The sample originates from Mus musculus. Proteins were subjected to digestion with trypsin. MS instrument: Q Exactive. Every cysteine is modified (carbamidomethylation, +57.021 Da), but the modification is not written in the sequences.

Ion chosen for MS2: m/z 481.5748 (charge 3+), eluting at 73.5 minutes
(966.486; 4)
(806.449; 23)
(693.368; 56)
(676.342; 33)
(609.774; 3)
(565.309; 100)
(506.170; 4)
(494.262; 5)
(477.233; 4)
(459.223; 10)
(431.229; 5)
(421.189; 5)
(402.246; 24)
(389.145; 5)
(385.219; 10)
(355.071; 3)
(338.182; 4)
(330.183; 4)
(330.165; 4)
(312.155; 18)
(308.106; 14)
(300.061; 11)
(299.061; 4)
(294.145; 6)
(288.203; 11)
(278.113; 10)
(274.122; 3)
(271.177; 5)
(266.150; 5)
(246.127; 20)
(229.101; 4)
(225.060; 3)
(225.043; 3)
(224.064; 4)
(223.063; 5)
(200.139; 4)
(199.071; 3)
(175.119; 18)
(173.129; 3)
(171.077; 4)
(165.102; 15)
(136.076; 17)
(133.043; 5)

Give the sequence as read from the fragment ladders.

The neutral mass is 1441.703 Da for the 3+ precursor at m/z 481.5748.

Series: y; read from: C-terminus; start: water plus a proton (19.018):
y1 175.119: +156.101 = R
y2 288.203: +113.084 = L/I
y3 402.246: +114.043 = N
y4 565.309: +163.063 = Y
y5 693.368: +128.059 = Q
y6 806.449: +113.081 = L/I
y7 966.486: +160.037 = C(+57.02)
Whole peptide (MH+) minus the last y ion: 476.22 = an open gap

b ladder from the N-terminus, baseline proton = 1.007:
b(n) 330.165: +329.158 = an open gap
b(n) 477.233: +147.068 = F

Reading, N- to C-terminus: <gap 329.158>FCLQYNLR (unresolved stretches are given as masses). L is written for L/I.

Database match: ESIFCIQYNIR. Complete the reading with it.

ESI accounts for the 329.158 gap (calc. 329.159).
Calculated mass 1441.702 Da; observed 1441.703 Da.

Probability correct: 99%
Ions assigned: 565.309 (y4), 693.368 (y5), 676.342 (y5-NH3), 402.246 (y3), 806.449 (y6), 246.127 (internal CI-CO), 312.155 (b3-H2O), 175.119 (y1), 136.076 (Y immonium), 308.106 (internal FC), 288.203 (y2), 278.113 (internal YN), 385.219 (y3-NH3), 459.223 (b4-H2O), 133.043 (C(cam) immonium), 271.177 (y2-NH3), 421.189 (internal IFC), 477.233 (b4), 966.486 (y7), 330.165 (b3), 274.122 (internal CI), 199.071 (b2-H2O)